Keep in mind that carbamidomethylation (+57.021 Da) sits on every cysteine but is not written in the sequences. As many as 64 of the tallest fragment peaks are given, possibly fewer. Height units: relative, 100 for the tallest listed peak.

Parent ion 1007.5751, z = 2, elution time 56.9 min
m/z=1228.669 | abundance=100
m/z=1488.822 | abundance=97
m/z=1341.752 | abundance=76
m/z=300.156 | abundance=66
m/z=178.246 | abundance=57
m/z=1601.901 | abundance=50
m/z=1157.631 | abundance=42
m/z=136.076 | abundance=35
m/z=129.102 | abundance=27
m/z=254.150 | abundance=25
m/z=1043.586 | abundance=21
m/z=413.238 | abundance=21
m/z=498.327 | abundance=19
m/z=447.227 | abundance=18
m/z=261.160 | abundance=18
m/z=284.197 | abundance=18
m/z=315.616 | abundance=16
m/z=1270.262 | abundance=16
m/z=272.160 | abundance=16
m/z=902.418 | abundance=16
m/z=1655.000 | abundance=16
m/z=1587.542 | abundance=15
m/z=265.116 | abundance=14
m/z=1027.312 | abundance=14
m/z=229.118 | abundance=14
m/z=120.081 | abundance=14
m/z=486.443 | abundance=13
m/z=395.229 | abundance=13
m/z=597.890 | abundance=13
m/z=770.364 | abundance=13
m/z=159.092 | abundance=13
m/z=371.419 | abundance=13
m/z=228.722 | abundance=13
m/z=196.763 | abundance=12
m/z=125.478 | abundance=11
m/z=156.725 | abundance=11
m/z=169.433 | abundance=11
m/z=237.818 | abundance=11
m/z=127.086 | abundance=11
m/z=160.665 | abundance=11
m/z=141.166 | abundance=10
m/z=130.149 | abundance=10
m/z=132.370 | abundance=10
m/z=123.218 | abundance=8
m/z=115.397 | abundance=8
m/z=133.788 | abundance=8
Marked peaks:
y8: 1043.59
y9: 1157.63
y10: 1228.67
y11: 1341.75
y12: 1488.82
y13: 1601.90
b3: 300.16
b4: 413.24
y1-H2O: 129.10
b4-H2O: 395.23
a3: 272.16
LF internal: 261.16
GIL internal: 284.20
imm. F: 120.08
imm. Y: 136.08
Likeliest peptide: EGILLFIANSYITLYRK
Match probability: 0.90
Calculated monoisotopic mass: 2013.1299 Da; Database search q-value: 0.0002; From protein: ATP synthase subunit delta (atpH, A0A2D3L419); Protein's organism: Prevotella intermedia; Neutral mass: 2013.136 Da; Order taken from the database: E1-I3, S10-K17

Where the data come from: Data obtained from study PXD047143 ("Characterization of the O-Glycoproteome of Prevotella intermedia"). Sampled organism(s): Prevotella intermedia ATCC 25611 = DSM 20706. Experimental condition: strain: ATCC 25611. Proteolysis was carried out with trypsin. Which instrument? Orbitrap Fusion Lumos.